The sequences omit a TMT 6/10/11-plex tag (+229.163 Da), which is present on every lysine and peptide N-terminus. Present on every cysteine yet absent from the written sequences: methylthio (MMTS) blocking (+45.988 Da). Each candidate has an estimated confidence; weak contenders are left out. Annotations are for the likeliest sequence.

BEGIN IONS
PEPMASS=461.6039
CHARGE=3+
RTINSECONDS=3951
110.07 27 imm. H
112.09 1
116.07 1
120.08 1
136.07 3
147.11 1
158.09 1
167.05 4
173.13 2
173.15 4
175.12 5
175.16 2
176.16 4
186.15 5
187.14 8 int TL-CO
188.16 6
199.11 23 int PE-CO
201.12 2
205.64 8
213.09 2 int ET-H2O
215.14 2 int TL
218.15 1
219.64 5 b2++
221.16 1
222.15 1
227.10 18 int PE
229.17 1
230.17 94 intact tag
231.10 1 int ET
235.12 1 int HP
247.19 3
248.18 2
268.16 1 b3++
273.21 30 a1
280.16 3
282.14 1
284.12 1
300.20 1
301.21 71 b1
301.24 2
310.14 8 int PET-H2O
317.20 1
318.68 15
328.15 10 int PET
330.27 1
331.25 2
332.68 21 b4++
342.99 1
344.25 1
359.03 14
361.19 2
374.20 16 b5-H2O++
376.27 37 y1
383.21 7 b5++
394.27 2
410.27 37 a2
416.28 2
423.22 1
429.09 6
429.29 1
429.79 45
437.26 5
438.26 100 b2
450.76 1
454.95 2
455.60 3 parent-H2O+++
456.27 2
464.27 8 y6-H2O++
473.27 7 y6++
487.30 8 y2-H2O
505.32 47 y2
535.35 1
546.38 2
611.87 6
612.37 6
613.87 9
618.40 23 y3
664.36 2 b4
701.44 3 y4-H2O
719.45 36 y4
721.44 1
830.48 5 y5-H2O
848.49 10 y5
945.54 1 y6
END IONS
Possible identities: {"AHPETLEK": 0.99}
Precursor mass error: -5.2 ppm
Bonds covered: 7 of 7
Precursor neutral mass: 1381.790 Da

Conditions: The study's record names Mus musculus and Rattus norvegicus. Protease: trypsin. MS used: Q Exactive HF.